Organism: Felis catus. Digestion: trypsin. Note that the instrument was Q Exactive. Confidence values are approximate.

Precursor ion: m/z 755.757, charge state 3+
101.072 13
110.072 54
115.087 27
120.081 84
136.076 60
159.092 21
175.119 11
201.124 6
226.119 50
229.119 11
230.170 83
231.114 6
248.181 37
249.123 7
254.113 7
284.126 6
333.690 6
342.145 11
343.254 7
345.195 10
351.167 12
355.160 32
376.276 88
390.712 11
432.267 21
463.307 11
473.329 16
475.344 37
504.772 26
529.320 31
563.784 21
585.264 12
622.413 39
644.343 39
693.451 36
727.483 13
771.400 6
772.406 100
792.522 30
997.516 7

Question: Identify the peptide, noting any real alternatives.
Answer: [TMT6plex]-DAIDQPQEFTVVAFVK[TMT6plex] (high)

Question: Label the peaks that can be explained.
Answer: 101.072 Q immonium, 120.081 F immonium, 201.124 TV internal, 226.119 QP internal, 229.119 ID internal, 230.170 whole tag, 231.114 FT-H2O internal, 249.123 FT internal, 345.195 b1, 355.160 PQE internal, 376.276 y1, 475.344 y2, 529.320 b3, 622.413 y3, 644.343 b4, 693.451 y4, 772.406 b5, 792.522 y5, 997.516 b7

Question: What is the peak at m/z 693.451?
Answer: m/z 693.451 represents y4, namely the last 4 residues (AFVK), charge 1+.

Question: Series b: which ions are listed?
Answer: b1, b3, b4, b5 and b7.